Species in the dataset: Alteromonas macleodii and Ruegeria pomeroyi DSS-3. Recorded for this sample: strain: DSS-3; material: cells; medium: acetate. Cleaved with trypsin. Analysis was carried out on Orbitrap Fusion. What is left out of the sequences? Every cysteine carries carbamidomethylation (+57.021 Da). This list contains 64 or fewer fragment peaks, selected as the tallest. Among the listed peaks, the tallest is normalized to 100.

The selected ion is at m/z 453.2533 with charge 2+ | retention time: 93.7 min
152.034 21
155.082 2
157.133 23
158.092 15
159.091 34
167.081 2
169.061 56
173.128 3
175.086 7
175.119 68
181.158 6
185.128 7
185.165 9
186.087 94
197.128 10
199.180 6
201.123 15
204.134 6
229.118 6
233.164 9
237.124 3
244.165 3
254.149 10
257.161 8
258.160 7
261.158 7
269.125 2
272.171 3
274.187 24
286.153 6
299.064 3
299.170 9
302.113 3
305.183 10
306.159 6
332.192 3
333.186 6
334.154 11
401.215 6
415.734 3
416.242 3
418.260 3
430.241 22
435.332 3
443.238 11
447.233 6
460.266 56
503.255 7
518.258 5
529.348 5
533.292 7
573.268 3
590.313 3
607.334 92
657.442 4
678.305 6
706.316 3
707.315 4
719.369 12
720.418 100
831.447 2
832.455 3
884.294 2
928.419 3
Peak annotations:
m/z 175.119: y1
m/z 274.187: y2
m/z 460.266: y3
m/z 607.334: y4
m/z 720.418: y5
m/z 186.087: b2
m/z 299.170: b3
m/z 257.161: y2-NH3
m/z 443.238: y3-NH3
m/z 590.313: y4-NH3
m/z 831.447: y6-NH3
m/z 169.061: b2-NH3
m/z 158.092: a2
m/z 233.164: internal LF-CO
m/z 258.160: internal WV-CO
m/z 261.158: internal LF
m/z 286.153: internal WV
m/z 306.159: internal FW-CO
m/z 334.154: internal FW
m/z 159.091: W immonium
Proposed sequence: GQLFWVR
Assignment confidence: near certain, 99%
Could also be: none
Modified residues: none | Elemental formula: C44H64N12O9 | Calculated mass: 904.4919 Da | Precursor mass error: +0.1 ppm | Explained intensity: 69% | Bond coverage: 5 of 6 | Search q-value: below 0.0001 | Source protein: Uncharacterized protein (SPO3324, Q5LN88) | Organism: Ruegeria pomeroyi | Neutral mass: 904.492 Da | Order not shown by the fragments: G1-Q2